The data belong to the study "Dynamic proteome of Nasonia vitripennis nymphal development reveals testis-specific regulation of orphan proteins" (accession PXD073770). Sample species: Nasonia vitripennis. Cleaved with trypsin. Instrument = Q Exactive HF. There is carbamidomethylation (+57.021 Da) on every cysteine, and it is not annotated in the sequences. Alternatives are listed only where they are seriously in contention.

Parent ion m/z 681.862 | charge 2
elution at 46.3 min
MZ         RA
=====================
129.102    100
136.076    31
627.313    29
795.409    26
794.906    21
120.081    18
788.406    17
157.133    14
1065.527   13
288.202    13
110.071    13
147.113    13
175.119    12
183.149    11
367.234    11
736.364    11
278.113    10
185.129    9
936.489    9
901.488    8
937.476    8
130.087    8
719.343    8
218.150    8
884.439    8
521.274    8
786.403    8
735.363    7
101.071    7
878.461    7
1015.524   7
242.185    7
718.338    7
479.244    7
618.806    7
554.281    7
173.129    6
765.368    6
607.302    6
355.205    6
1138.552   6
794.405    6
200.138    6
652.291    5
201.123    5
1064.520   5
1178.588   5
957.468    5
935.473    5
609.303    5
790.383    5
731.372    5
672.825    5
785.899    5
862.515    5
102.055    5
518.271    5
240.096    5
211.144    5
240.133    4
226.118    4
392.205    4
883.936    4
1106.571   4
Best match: ALYNLGNVYHAK (confident, 99%)
Calculated mass: 1361.7092 Da
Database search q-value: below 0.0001
Protein: G-protein-signaling modulator 2 (100122113, A0A7M7QF42)
Order not shown by the fragments: A1-L2, N7-V8
Peak annotations:
ion	m/z
y1	147.113
y2	218.150
y3	355.205
y4	518.271
y6	731.372
y7	788.406
y8	901.488
y9	1015.524
y10	1178.588
b2	185.129
y1-H2O	129.102
y1-NH3	130.087
y2-H2O	200.138
y2-NH3	201.123
a2	157.133
immonium H	110.071
immonium Y	136.076